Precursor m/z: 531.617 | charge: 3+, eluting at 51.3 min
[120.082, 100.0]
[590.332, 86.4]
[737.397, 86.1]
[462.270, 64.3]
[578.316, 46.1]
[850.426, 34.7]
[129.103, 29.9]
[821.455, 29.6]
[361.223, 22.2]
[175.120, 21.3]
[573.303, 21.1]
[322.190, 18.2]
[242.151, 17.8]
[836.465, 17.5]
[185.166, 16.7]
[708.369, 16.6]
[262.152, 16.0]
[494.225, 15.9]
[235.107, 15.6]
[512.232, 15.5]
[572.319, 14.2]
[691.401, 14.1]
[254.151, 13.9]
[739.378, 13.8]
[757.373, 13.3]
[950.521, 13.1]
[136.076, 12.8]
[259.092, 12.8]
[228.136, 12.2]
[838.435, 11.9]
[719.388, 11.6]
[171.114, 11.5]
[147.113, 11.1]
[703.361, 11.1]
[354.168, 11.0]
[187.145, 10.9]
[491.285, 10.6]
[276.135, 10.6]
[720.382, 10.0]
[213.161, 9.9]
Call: EELGTLNVFQTVSR, probability 99%
Mods: none
Monoisotopic mass: 1591.8206 Da
Explained intensity: 64%
Bonds covered: 9 of 13
Peak identities:
F immonium 120.082
int(LG) 171.114
y1 175.120
int(LN) 228.136
b2 259.092
y2 262.152
int(FQ) 276.135
b3-H2O 354.168
y3 361.223
y4 462.270
b5-H2O 512.232
y5-H2O 572.319
y5-NH3 573.303
y5 590.332
y6-H2O 719.388
y6-NH3 720.382
y6 737.397
b7-H2O 739.378
b7 757.373
y7 836.465
b8-H2O 838.435
y8 950.521

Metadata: The sample was obtained from Homo sapiens. Method used for fragmentation: HCD.